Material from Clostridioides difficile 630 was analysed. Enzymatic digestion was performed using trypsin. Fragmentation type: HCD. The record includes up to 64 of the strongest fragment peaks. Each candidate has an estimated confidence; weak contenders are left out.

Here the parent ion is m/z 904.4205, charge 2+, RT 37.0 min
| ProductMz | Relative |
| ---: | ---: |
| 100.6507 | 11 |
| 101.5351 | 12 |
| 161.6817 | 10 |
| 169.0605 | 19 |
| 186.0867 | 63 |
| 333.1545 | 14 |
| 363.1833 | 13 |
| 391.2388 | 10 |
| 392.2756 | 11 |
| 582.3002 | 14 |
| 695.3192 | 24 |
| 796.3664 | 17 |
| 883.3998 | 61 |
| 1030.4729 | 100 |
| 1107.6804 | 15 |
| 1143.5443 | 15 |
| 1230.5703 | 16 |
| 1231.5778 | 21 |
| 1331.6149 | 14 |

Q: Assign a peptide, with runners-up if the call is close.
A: GQFSGTSIFSTGSSTSEK
Reliability: confident, 99%
Competing matches: none

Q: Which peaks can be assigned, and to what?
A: b2-NH3+ at 169.0605, b2+ at 186.0867, b3+ at 333.1545, y3+ at 363.1833, y7+ at 695.3192, y8+ at 796.3664, y9+ at 883.3998, y10+ at 1030.4729, y11+ at 1143.5443, y12+ at 1230.5703, y12+ 13C at 1231.5778, y13+ at 1331.6149

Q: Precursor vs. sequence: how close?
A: Using the theoretical m/z of 904.4209, one obtains an error of -0.4 ppm.

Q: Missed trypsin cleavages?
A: No missed cleavages.

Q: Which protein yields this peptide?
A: Flagellar motor rotation protein MotB (Chemotaxis protein MotB) (motB, Q18CZ1), residues 55 to 72.